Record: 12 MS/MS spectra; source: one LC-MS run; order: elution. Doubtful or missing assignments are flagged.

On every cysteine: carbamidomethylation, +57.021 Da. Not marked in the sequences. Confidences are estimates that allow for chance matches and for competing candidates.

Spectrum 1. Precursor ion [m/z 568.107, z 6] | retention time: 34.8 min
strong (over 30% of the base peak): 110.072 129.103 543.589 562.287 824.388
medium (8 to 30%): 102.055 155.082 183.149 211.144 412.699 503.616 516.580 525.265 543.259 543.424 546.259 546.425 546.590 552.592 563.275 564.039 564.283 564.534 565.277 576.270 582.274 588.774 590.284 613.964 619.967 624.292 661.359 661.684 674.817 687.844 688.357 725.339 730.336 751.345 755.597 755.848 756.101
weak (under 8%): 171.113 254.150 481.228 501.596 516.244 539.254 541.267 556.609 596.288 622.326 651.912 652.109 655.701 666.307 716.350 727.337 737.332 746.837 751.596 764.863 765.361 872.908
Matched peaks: immonium E at 102.06 | immonium H at 110.07 | y1-H2O+ at 129.10 | a2+ at 183.15 | b2+ at 211.14 | int PGV at 254.15 | y7++ at 412.70 | y8++ at 481.23 | y14+++ at 516.24 | y14+++ M+1 at 516.58 | y10++ at 588.77 | b18+++ at 596.29 | b19+++ at 619.97 | y11++ at 624.29 | y12-NH3++ at 666.31 | y12++ at 674.82 | y13++ at 725.34 | y6+ at 727.34 | y14-H2O++ at 764.86 | y14-NH3++ at 765.36 | y7+ at 824.39
Top hit: LPGVGGGNN[Deamidated]NKEHAHTTTAPTTATNHPADQHEK - 25%; else LPGVGGGN[Deamidated]NNKEHAHTTTAPTTATNHPADQHEK - 25%; else LPGVGGGNNN[Deamidated]KEHAHTTTAPTTATNHPADQHEK - 25%; else LPGVGGGNNNKEHAHTTTAPTTATNHPADQHEK as its M+1 isotope - 10%; else other - 15%

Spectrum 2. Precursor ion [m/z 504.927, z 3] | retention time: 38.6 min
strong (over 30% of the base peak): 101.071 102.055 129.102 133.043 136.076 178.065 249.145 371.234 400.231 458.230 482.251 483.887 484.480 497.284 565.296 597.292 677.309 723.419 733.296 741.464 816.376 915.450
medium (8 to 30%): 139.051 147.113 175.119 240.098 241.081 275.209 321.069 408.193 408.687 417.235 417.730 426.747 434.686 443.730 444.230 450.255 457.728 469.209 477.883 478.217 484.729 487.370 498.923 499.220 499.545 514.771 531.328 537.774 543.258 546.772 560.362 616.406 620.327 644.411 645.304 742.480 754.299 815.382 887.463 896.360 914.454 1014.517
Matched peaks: a1+ at 101.07 | immonium E at 102.06 | y1-H2O+ at 129.10 | y1+ at 147.11 | b2-H2O+ at 240.10 | b2-NH3+ at 241.08 | y6++ at 371.23 | y7-NH3++ at 426.75 | prec-H2O+++ at 498.92 | y4+ at 531.33 | y5+ at 644.41 | y6+ at 741.46 | b6-H2O+ at 754.30
Top hit: QQ[Deamidated]QEEQPLEVRK - 35%; else Q[Deamidated]QQEEQPLEVRK - 30%; else QQQ[Deamidated]EEQPLEVRK - 5%; else QQQEEQ[Deamidated]PLEVRK - 5%; else other - 25%
Same sequence; the site is what is uncertain.

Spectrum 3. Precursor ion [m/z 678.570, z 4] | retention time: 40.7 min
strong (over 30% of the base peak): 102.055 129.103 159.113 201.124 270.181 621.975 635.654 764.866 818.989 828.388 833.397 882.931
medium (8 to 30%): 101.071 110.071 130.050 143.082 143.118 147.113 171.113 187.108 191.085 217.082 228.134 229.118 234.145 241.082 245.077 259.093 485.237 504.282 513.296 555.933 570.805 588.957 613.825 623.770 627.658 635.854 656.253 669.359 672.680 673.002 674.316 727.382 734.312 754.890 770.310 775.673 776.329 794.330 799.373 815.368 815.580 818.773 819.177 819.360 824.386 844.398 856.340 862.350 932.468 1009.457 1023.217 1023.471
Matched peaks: immonium H at 110.07 | y1-H2O+ at 129.10 | y1+ at 147.11 | a2+ at 201.12 | b2+ at 229.12 | y2+ at 234.15 | b9++ at 485.24
Top hit: DISATKTHDIYDSATDNNNNKTGSK as its M+1 isotope - 30%; else DISATKTHDIYDSATDNNNN[Deamidated]KTGSK - 5%; else DISATKTHDIYDSATDNNN[Deamidated]NKTGSK - 5%; else DISATKTHDIYDSATDN[Deamidated]NNNKTGSK - 5%; else other - 55%

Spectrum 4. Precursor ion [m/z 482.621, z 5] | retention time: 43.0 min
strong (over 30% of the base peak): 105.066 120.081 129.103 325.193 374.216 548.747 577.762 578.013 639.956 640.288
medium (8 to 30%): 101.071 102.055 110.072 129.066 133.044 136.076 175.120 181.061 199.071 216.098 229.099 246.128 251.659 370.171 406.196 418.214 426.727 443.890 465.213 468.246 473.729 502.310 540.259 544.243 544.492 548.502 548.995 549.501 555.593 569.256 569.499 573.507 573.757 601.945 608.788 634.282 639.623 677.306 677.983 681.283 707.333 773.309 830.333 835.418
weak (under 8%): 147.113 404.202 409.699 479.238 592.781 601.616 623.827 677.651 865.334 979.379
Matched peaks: immonium Q at 101.07 | immonium E at 102.06 | immonium H at 110.07 | immonium F at 120.08 | immonium Y at 136.08 | y1+ at 175.12 | b2-NH3+ at 199.07 | b2+ at 216.10 | y4++ at 251.66 | y5++ at 325.19 | y3+ at 374.22 | y10+++ at 406.20 | y11+++ at 443.89 | y4+ at 502.31 | y9++ at 540.26 | y14+++ at 555.59 | y10++ at 608.79
Top hit: TNERDEGYDLHDEAN[Deamidated]FKQAR - 85%; else other - 15%
Calculated mass: 2408.0629 Da
Bonds covered: 9 of 19
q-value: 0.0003
Residues whose order the peaks leave open: T1-N2, E3-E6, G7-D9, D12-N15, Q18-A19

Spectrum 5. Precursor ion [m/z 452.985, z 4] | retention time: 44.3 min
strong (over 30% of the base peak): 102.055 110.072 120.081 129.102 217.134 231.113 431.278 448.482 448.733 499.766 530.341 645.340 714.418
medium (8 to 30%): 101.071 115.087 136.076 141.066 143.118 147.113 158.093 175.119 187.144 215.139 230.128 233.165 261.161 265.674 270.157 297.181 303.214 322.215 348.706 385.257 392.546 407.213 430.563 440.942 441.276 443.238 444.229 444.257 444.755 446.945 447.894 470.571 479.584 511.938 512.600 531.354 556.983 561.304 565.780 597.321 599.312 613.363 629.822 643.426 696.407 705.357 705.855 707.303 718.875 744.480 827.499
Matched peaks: none made
Top hit: no peptide assigned

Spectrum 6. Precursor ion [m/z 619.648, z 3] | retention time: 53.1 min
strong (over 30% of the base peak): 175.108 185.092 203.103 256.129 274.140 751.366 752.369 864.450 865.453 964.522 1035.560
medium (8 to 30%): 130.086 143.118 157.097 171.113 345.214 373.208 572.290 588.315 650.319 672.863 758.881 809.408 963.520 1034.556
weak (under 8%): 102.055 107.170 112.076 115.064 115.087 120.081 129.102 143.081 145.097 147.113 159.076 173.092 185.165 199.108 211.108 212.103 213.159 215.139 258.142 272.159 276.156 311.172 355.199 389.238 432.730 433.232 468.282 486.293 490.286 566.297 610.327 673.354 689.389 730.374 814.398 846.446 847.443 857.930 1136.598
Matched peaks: immonium E at 102.06 | a2+ at 115.09 | b2+ at 143.08 | y15+++ at 572.29 | y11++ at 672.86 | y6+ at 689.39 | y12++ at 730.37 | y13++ at 758.88 | y14++ at 809.41 | y15++ at 857.93
Top hit: AAPTGN[Deamidated]ERCPLTVVQSR - 25%; else other - 75%

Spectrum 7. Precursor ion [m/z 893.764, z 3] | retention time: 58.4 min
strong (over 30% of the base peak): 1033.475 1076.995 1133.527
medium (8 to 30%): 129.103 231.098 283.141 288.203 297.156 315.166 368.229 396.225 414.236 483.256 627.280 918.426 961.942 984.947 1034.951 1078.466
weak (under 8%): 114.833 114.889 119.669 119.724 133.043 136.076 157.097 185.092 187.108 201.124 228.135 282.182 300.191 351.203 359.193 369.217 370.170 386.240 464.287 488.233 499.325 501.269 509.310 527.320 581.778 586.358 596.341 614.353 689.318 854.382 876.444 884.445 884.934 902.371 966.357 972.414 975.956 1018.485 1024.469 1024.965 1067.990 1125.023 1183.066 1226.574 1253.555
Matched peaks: int SP-CO at 157.10 | int SP at 185.09 | int SV at 187.11 | int LS at 201.12 | b3+ at 228.14 | y2+ at 231.10 | int LSV-H2O at 282.18 | b4-H2O+ at 297.16 | int LSV at 300.19 | b4+ at 315.17 | y3+ at 359.19 | a5+ at 386.24 | b5-H2O+ at 396.23 | b5+ at 414.24 | y4+ at 488.23 | a6+ at 499.33 | b6-H2O+ at 509.31 | b6+ at 527.32 | a7+ at 586.36 | b7-H2O+ at 596.34 | b7+ at 614.35 | y8+ at 972.41 | y16++ at 984.95 | y17-H2O++ at 1024.47 | y17-NH3++ at 1024.97 | y17++ at 1033.48 | y18-H2O++ at 1067.99 | y18++ at 1077.00 | y19-NH3++ at 1125.02 | y19++ at 1133.53 | y20++ at 1183.07 | y21++ at 1226.57
Top hit: GGLSVISPPTEEQQQRPEEEEKPD - 90%
Calculated mass: 2678.2671 Da
Bonds covered: 10 of 23
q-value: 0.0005
Residues whose order the peaks leave open: G1-L3, P9-R16, P17-E20, P23-D24

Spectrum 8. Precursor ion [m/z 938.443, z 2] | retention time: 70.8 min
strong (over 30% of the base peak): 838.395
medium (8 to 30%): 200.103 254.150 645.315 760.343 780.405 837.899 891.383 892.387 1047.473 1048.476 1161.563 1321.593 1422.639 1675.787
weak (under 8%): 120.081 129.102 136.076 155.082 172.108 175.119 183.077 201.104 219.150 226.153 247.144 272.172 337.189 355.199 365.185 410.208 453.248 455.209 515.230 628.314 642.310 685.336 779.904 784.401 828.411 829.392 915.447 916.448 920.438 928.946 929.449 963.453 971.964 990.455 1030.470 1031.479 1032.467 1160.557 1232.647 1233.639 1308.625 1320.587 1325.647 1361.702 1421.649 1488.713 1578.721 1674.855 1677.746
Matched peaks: y1-H2O+ at 129.10 | b3-H2O+ at 337.19 | b3+ at 355.20 | y7-H2O+ at 760.34 | y8+ at 892.39 | prec-H2O++ at 928.95 | prec-H2O++ M+1 at 929.45 | b13-NH3+ at 1308.63 | b13+ at 1325.65 | b14-H2O+ at 1422.64
Top hit: KEPAANAVSDNVEDSSNK as its M+1 isotope - 45%; else DEPISSGTVGSGEWLEGR - 5%; else other - 50%
Another sequence also explains some of the peaks.

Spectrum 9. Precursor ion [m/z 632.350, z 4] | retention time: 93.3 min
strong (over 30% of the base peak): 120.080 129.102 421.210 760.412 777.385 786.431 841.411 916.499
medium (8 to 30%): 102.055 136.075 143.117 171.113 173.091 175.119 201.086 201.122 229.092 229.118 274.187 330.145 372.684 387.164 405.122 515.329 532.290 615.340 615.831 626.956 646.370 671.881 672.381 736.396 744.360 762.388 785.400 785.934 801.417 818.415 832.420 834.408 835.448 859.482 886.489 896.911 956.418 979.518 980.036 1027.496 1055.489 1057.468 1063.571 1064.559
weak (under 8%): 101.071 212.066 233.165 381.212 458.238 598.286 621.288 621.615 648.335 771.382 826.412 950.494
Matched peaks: immonium Q at 101.07 | a1+ at 102.06 | y1-H2O+ at 129.10 | a2+ at 201.12 | b2+ at 229.12 | b4-H2O+ at 381.21 | y11++ at 615.34 | y12++ at 671.88 | y12++ M+1 at 672.38 | y13++ at 736.40 | y14++ at 785.93 | y14++ M+1 at 786.43
Top hit: EVLGAVGETVVEIGENMVKKPAQK as its M+1 isotope - 60%; else other - 40%

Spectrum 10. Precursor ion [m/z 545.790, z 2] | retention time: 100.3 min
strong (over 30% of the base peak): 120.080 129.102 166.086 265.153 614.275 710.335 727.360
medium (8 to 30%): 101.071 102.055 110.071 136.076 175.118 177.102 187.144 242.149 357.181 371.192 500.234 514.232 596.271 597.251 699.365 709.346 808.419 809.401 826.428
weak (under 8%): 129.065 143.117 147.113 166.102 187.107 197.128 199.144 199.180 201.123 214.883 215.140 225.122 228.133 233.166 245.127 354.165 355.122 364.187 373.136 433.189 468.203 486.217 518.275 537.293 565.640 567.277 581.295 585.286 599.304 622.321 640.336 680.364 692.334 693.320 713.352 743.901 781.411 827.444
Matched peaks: a1+ at 101.07 | immonium E at 102.06 | immonium F at 120.08 | y1+ at 166.09 | int VV at 199.14 | b2-NH3+ at 225.12 | int NL at 228.13 | b2+ at 242.15 | y2+ at 265.15 | b3-NH3+ at 354.17 | int EEN-H2O at 355.12 | b3+ at 371.19 | int EEN at 373.14 | int LEEN at 486.22 | b4+ at 500.23 | b5-H2O+ at 596.27 | b5-NH3+ at 597.25 | b5+ at 614.28 | a6+ at 699.37 | b6-H2O+ at 709.35 | b6-NH3+ at 710.34 | b6+ at 727.36 | b7-H2O+ at 808.42 | b7-NH3+ at 809.40 | b7+ at 826.43
Top hit: QLEENLVVF - 99%
Calculated mass: 1089.5706 Da
Bonds covered: 7 of 8
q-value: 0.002
Residues whose order the peaks leave open: Q1-L2

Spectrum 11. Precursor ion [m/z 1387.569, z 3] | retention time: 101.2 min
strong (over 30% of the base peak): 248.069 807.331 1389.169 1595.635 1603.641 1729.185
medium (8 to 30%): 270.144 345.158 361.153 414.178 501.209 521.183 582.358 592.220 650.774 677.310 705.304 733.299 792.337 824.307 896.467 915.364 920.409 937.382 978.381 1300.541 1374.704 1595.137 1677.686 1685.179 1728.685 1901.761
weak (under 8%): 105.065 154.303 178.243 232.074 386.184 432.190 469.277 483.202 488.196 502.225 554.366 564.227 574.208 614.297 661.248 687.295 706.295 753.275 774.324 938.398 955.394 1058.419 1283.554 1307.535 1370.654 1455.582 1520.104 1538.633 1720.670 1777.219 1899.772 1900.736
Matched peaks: int CA at 232.07 | b2+ at 248.07 | int ICA at 345.16 | b3+ at 361.15 | int PCK at 386.18 | int CALS at 432.19 | y4-NH3+ at 488.20 | b4+ at 521.18 | a5+ at 564.23 | b5-H2O+ at 574.21 | b5+ at 592.22 | y11++ at 650.77 | a6+ at 677.31 | b6-H2O+ at 687.30 | b6+ at 705.30 | y12-H2O++ at 706.30 | b7-H2O+ at 774.32 | b7+ at 792.34 | y8+ at 915.36 | b8-H2O+ at 937.38 | b8+ at 955.39 | y17++ at 1058.42 | y11+ at 1300.54 | y23++ at 1455.58 | y26-NH3++ at 1595.14 | y26-NH3++ M+1 at 1595.64 | y26++ at 1603.64 | y27++ at 1685.18 | y28++ at 1728.69 | y28++ M+1 at 1729.19 | y15+ at 1899.77
Top hit: SCICALSYPAQCFCVDITDFCYEPCKPS[Dehydrated]EDDKEN - 15%; else SCICALSYPAQCFCVDITDFCYEPCKPSED[Dehydrated]DKEN - 10%; else SCICALSYPAQCFCVDITDFCYEPCKPSE[Dehydrated]DDKEN - 5%; else other - 70%
Same sequence; the site is what is uncertain.

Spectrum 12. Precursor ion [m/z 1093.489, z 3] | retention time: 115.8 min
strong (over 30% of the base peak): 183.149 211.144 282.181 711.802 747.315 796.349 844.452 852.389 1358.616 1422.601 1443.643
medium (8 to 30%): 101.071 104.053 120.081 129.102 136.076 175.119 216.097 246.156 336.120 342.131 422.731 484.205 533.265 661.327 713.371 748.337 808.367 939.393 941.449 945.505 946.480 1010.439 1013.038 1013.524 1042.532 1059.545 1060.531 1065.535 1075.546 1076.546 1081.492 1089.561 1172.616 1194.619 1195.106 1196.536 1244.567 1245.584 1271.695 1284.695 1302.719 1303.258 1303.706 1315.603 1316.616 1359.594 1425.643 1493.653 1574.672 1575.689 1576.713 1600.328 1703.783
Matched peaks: immonium Q at 101.07 | immonium M at 104.05 | immonium F at 120.08 | immonium Y at 136.08 | y1+ at 175.12 | int PI-CO at 183.15 | int PI at 211.14 | int QS at 216.10 | y2+ at 246.16 | int PIA at 282.18 | b3+ at 336.12 | int PED at 342.13 | int PEDAA at 484.21 | y5+ at 533.27 | y6+ at 661.33 | y13++ at 711.80 | y14++ at 747.32 | b7+ at 796.35 | y7+ at 808.37 | y16++ at 852.39 | y8+ at 939.39 | y9+ at 1010.44 | y10+ at 1081.49 | b11+ at 1244.57 | b12+ at 1315.60 | b12+ M+1 at 1316.62 | y13+ at 1422.60 | b13-H2O+ at 1425.64 | b13+ at 1443.64 | y14+ at 1493.65 | b14+ at 1574.67 | y16+ at 1703.78
Top hit: YGDVFDVYGDLAQMPIAPEDAAMM[Oxidation]QSAEAR as its M+1 isotope - 95%
Calculated mass: 3276.4414 Da
Bonds covered: 16 of 29
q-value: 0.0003
Residues whose order the peaks leave open: Y1-D3, V4-V7, Y8-L11, P15-I16, P18-D20, S26-E28

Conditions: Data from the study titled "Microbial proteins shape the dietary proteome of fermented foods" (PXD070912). Sample conditions: material: tempeh; extract: SDS lysate, S-Trap tryptic peptides. Cleavage enzyme: trypsin. Acquisition: HCD on Orbitrap Exploris 480.